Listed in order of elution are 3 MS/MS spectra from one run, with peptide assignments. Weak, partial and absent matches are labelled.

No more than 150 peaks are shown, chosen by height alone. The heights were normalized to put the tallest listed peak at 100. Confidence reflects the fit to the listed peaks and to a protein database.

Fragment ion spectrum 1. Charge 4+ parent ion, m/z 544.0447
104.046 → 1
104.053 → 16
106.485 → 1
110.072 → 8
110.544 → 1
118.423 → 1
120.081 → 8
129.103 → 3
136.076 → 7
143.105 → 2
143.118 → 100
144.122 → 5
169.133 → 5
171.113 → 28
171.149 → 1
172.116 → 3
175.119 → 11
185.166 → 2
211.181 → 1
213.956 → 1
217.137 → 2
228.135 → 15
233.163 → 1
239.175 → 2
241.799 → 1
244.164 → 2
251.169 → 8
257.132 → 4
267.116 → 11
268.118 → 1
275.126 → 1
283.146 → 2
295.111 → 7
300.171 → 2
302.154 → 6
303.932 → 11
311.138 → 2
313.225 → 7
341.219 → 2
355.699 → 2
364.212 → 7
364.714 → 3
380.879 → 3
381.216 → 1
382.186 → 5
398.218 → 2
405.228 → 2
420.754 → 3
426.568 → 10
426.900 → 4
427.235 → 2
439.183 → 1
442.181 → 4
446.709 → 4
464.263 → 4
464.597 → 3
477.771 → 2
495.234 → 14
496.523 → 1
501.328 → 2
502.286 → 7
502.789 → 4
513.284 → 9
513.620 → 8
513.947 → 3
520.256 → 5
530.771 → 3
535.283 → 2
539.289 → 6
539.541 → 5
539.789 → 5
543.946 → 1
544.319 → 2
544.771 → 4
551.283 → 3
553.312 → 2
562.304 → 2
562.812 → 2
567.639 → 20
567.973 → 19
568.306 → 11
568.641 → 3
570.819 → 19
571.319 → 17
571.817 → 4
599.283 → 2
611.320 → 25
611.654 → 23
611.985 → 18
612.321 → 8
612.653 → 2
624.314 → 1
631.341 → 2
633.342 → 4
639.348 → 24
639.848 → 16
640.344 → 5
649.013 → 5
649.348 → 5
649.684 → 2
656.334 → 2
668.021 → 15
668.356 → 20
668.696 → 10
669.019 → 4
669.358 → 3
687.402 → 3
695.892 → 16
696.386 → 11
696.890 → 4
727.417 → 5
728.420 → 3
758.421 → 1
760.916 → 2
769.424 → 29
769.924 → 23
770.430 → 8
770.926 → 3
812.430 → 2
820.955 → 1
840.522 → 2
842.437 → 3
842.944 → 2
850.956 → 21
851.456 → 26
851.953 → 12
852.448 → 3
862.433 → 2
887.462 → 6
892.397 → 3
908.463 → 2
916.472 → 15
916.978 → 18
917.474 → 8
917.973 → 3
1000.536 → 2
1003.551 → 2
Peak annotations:
175.119  y1 +R
501.328  y4 +GLR
251.169  y4++
727.417  y6 +PE
364.212  y6++
420.754  y7++ +L
502.286  y8++ +Y
570.819  y9++ +H
380.879  y9+++
639.348  y10++ +H
426.568  y10+++
695.892  y11++ +I
464.263  y11+++
769.424  y12++ +F
513.284  y12+++
850.956  y13++ +Y
567.639  y13+++
916.472  y14++ +M
611.320  y14+++
649.013  y15+++ +L
668.021  y16+++ +G
171.113  b2 +GL
228.135  b3 +G
341.219  b4 +L
355.699  y6-NH3++
562.304  y9-NH3++
760.916  y12-NH3++
842.437  y13-NH3++
143.118  a2
313.225  a4
539.289  prec-H2O++++
539.541  prec-NH3++++
267.116  MY-CO internal
275.126  HH internal
283.146  YF-CO internal
295.111  MY internal
302.154  GLM internal
311.138  YF internal
398.218  FIH internal
442.181  MYF internal
553.312  PEGLR internal
104.053  M immonium
110.072  H immonium
120.081  F immonium
136.076  Y immonium
144.122  a2 13C
172.116  b2 13C
268.118  MY-CO internal 13C
364.714  y6++ 13C
381.216  y9+++ 13C
426.900  y10+++ 13C
427.235  y10+++ 13C2
464.597  y11+++ 13C
502.789  y8++ 13C
513.620  y12+++ 13C
539.789  prec-NH3++++ 13C
567.973  y13+++ 13C
568.306  y13+++ 13C2
568.641  y13+++ 13C3
571.319  y9++ 13C
571.817  y9++ 13C2
611.654  y14+++ 13C
611.985  y14+++ 13C2
612.321  y14+++ 13C3
639.848  y10++ 13C
640.344  y10++ 13C2
649.348  y15+++ 13C
649.684  y15+++ 13C2
668.356  y16+++ 13C
668.696  y16+++ 13C2
728.420  y6 13C
769.924  y12++ 13C
770.430  y12++ 13C2
770.926  y12++ 13C3
842.944  y13-NH3++ 13C
851.456  y13++ 13C
851.953  y13++ 13C2
852.448  y13++ 13C3
916.978  y14++ 13C
917.474  y14++ 13C2
917.973  y14++ 13C3
Interpretation: GLGLMYFIHHYLPEGLRR selected as M+1
Est. probability: 99%
Runners-up: none found

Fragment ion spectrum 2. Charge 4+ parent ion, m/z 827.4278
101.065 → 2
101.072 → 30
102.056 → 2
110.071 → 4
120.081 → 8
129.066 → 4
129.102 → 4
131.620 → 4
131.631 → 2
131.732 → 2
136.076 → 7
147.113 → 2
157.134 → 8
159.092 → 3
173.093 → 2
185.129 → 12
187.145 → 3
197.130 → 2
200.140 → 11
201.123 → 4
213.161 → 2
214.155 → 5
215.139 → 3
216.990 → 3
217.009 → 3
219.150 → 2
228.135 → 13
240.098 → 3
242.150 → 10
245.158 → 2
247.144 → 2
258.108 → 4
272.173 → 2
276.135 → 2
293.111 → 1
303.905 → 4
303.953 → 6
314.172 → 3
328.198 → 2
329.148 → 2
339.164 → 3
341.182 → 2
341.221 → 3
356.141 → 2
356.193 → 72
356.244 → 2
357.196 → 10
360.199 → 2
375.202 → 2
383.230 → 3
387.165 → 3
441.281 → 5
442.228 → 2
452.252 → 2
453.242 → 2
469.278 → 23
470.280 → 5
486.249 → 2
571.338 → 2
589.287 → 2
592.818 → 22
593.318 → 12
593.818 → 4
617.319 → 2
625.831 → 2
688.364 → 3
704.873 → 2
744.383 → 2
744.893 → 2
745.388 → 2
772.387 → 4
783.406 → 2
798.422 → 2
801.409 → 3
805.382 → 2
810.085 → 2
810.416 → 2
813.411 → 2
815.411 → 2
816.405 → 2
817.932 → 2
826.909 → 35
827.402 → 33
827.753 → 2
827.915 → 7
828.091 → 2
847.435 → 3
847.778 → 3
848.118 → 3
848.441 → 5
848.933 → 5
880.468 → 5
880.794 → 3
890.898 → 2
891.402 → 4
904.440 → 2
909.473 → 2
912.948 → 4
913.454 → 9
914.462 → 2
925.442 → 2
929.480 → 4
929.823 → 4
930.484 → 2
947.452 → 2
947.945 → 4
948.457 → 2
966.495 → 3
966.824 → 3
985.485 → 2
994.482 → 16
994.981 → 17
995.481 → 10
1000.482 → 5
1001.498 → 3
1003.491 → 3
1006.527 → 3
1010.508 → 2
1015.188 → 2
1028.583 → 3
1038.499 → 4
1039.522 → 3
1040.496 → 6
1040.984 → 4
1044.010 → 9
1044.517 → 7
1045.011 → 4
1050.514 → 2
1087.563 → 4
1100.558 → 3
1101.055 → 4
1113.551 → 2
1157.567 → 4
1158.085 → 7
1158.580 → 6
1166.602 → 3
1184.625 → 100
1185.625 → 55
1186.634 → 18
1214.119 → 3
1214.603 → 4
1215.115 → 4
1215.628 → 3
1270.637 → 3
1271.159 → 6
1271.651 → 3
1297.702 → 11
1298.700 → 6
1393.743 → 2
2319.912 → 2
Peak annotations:
147.113  y1 +K
375.202  y6++
617.319  y11++
909.473  y16++
966.495  y17++ +N
258.108  b2 +EQ
329.148  b3 +A
801.409  b13++
129.102  y1-H2O
240.098  b2-H2O
1270.637  b22-NH3++
102.056  a1
101.072  Q immonium
120.081  F immonium
159.092  W immonium
Interpretation: EQANLFSEWLRNIDKVEVTAVNFTQEPK selected as M+1
Est. probability: 40%
Runners-up: none found

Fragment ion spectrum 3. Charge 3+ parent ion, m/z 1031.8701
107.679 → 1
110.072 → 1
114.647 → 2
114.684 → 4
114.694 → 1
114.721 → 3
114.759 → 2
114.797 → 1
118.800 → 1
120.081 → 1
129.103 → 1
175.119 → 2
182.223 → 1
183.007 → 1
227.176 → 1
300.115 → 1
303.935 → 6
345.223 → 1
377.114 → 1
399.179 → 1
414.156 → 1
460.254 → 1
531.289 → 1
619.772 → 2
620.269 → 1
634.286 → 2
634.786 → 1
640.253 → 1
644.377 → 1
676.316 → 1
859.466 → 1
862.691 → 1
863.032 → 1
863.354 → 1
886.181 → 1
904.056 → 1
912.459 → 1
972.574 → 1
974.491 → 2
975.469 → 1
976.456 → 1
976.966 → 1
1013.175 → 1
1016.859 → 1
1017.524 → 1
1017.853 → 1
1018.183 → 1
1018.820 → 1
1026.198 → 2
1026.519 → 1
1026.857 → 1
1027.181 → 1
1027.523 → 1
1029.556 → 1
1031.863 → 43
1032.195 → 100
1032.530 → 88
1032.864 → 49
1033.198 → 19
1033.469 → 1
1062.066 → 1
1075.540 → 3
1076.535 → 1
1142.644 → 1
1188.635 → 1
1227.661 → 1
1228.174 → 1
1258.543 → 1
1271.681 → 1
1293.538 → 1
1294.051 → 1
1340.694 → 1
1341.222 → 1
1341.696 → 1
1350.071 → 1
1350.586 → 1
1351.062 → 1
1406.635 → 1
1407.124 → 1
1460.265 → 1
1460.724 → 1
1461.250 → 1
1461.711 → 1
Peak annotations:
175.119  y1 +R
1029.556  y10
1142.644  y11 +L
1271.681  y12 +E
1227.661  y22++
1340.694  y24++ +PE
300.115  b2 +C(pyrocam)R
414.156  b3 +N
640.253  b5 +PE
634.286  b10++
976.456  b16++
1460.265  b26++
1026.198  prec-NH3+++
1031.863  prec+++
634.786  b10++ 13C
1032.195  prec+++ 13C
1032.530  prec+++ 13C2
1032.864  prec+++ 13C3
Interpretation: C(pyrocam)RNPEWGLRDTVLLEELGQASGLVLER
Est. probability: 40%
Runners-up: none found

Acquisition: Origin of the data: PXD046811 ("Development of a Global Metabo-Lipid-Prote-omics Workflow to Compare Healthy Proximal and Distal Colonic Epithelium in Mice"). The sample was obtained from Mus musculus. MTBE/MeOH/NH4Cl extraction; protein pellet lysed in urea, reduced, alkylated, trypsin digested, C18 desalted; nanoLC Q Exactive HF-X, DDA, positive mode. Sample conditions: genotype: wild type; health: healthy. The protease here was trypsin. Mass spectrometer: Q Exactive HF-X. Fragmentation method: HCD.